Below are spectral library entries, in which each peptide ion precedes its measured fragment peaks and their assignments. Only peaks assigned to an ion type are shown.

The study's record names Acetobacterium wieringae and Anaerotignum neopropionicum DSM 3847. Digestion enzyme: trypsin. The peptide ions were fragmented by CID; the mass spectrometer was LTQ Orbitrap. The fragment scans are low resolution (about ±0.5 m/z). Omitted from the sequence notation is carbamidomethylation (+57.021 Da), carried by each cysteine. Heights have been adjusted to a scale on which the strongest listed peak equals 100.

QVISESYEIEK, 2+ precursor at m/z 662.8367
276.2 ... 1% y(2)
518.4 ... 2% y(4)
549.4 ... 10% y(9)^2
627.5 ... 3% b(6)-17
644.4 ... 12% b(6)
654.0 ... 100% precursor-18^2
681.4 ... 4% y(5)
768.5 ... 11% y(6)
897.4 ... 5% y(7)
984.5 ... 13% y(8)
1097.6 ... 11% y(9)
Posterior probability: 99%

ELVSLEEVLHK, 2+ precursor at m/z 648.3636
215.2 ... 4% a(2)
243.0 ... 3% b(2)
284.2 ... 3% y(2)
477.8 ... 8% y(8)^2
496.1 ... 4% y(4)
527.6 ... 13% y(9)^2
625.4 ... 12% y(5)
639.4 ... 100% precursor-18^2
653.3 ... 3% b(6)-18
671.4 ... 2% b(6)
754.5 ... 36% y(6)
782.2 ... 5% b(7)-18
867.4 ... 7% y(7)
936.5 ... 4% y(8)-18
954.5 ... 25% y(8)
1053.5 ... 18% y(9)
1148.5 ... 17% y(10)-18
Posterior probability: 99%